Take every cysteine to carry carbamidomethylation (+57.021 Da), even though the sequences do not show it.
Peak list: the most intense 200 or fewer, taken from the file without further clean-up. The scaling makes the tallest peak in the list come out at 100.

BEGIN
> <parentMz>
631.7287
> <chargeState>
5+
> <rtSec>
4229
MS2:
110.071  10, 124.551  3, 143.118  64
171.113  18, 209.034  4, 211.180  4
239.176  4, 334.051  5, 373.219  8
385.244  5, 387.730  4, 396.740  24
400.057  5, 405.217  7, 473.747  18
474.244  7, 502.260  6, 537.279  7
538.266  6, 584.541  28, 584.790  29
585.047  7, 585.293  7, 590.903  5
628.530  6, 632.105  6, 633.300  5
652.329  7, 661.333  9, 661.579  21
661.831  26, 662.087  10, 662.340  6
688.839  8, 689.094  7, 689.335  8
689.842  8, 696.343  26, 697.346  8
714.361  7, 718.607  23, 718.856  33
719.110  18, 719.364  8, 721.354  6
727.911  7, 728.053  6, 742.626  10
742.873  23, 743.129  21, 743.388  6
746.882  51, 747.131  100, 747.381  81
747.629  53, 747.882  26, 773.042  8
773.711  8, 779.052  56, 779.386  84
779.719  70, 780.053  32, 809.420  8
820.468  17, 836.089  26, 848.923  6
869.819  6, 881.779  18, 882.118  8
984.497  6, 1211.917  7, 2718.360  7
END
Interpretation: GLLTQHGIPYTRPTETSNLEHLGHETPR (prob. 0.90)
Mods: none | Chemical formula: C137H216N42O44 | Error: +3.7 ppm | Intensity explained: 35% | From protein: N-acetylglucosamine-1-phosphotransferase subunit gamma (GNPTG, Q9UJJ9) | Protein's organism: Homo sapiens | Precursor neutral mass: 3153.607 Da
Fragment annotation: immonium H (110.071), a2+ (143.118), b2+ (171.113), y3+ (373.219), b4+ (385.244), y7++ (405.217), y8++ (473.747), y8++ isotope (474.244), y4+ (502.260), y9++ (538.266), y6+ (696.343), y6+ isotope (697.346), y20+++ (779.052), y20+++ isotope (779.386), y20+++ 2nd isotope (779.719), y20+++ 3rd isotope (780.053), y7+ (809.420), b8+ (820.468)

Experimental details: The specimen is from Homo sapiens. Digest: trypsin. The fragments were produced by HCD.